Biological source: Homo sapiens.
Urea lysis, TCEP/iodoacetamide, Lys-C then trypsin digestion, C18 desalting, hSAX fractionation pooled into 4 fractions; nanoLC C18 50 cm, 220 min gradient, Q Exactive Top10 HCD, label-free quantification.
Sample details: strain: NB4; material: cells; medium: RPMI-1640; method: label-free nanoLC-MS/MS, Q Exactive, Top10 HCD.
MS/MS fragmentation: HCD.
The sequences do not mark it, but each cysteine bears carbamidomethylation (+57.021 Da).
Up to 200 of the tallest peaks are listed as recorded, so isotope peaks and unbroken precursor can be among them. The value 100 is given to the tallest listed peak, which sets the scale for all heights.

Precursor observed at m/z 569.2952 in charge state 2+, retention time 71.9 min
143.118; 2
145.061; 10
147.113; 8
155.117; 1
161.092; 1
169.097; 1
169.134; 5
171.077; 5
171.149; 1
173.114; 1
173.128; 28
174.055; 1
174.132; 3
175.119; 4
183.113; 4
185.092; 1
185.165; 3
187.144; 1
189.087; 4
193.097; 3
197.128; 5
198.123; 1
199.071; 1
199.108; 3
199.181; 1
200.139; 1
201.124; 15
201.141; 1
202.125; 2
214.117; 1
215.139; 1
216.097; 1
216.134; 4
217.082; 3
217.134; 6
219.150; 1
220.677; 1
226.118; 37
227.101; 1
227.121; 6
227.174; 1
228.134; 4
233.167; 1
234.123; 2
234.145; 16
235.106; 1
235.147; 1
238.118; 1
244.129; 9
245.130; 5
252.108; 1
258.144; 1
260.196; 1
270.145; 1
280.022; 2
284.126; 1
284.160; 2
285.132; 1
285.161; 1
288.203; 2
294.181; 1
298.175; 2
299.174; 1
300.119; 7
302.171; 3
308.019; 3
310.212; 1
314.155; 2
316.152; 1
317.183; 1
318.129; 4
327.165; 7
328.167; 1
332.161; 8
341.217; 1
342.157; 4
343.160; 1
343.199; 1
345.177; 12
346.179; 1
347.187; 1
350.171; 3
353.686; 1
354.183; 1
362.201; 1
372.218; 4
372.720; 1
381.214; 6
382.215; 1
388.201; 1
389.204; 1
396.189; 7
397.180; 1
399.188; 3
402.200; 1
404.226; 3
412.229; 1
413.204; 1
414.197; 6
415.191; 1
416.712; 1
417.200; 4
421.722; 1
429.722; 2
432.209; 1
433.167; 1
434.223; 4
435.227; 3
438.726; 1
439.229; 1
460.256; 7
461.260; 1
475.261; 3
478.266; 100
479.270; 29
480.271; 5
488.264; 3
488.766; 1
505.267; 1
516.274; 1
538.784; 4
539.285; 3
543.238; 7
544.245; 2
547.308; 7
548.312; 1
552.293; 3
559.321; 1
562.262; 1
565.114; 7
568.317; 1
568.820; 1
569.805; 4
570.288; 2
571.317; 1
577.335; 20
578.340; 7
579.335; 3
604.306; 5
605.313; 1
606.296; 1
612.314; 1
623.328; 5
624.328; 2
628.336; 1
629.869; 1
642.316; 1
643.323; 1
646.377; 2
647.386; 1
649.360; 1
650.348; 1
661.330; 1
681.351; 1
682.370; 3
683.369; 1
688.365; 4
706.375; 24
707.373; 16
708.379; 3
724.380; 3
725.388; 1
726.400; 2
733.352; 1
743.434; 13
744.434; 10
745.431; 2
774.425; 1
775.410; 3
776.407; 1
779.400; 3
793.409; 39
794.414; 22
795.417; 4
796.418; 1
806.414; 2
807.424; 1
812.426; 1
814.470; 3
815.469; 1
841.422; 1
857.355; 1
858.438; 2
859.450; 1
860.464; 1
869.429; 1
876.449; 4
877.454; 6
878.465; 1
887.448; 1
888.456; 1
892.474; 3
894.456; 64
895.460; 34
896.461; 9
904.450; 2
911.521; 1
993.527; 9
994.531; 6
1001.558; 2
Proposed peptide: [+43.0058]-TVTSEVPFSK
Posterior probability: 0.99
Modified residues: carbamylation on the N-terminus; Chemical formula: C50H80N12O18; Precursor error: +3.9 ppm; Share of listed intensity explained: 72%; Bond coverage: 9 of 9; Protein match: Large ribosomal subunit protein eL22 (RPL22, P35268); Position in protein: 71-80; Neutral mass: 1136.576 Da; Residues whose order the peaks leave open: none
Identified fragments: 145.06 -> b1; 147.11 -> y1; 161.09 -> internal TS-CO; 169.13 -> internal VP-CO; 171.08 -> internal TS-H2O; 173.13 -> internal VT-CO; 174.13 -> internal VT-CO M+1; 183.11 -> internal VT-H2O; 189.09 -> internal TS; 197.13 -> internal VP; 199.07 -> internal SE-H2O; 201.12 -> internal VT; 202.13 -> internal VT M+1; 216.13 -> a2; 217.08 -> internal SE; 217.13 -> internal PF-CO; 226.12 -> b2-H2O; 227.12 -> b2-H2O M+1; 234.15 -> y2; 235.11 -> internal FS; 235.15 -> y2 M+1; 244.13 -> b2; 245.13 -> internal PF; 300.12 -> internal TSE-H2O; 316.15 -> internal SEV; 317.18 -> a3; 318.13 -> internal TSE; 327.17 -> b3-H2O; 328.17 -> b3-H2O M+1; 332.16 -> internal PFS; 345.18 -> b3; 346.18 -> b3 M+1; 381.21 -> y3; 382.22 -> y3 M+1; 388.20 -> y7-H2O²⁺; 413.20 -> internal SEVP; 414.20 -> b4-H2O; 417.20 -> internal VTSE; 432.21 -> b4; 438.73 -> y8-H2O²⁺; 439.23 -> y8-H2O²⁺ M+1; 460.26 -> y4-H2O; 461.26 -> y4-H2O M+1; 478.27 -> y4; 479.27 -> y4 M+1; 480.27 -> y4 M+2; 488.26 -> y9-H2O²⁺; 488.77 -> y9-H2O²⁺ M+1; 543.24 -> b5-H2O; 544.25 -> b5-H2O M+1; 559.32 -> y5-H2O; 577.34 -> y5; 578.34 -> y5 M+1; 642.32 -> b6-H2O; 688.37 -> y6-H2O; 706.38 -> y6; 707.37 -> y6 M+1; 708.38 -> y6 M+2; 793.41 -> y7; 794.41 -> y7 M+1; 795.42 -> y7 M+2; 796.42 -> y7 M+3; 876.45 -> y8-H2O; 894.46 -> y8; 895.46 -> y8 M+1; 896.46 -> y8 M+2; 904.45 -> b8; 993.53 -> y9; 994.53 -> y9 M+1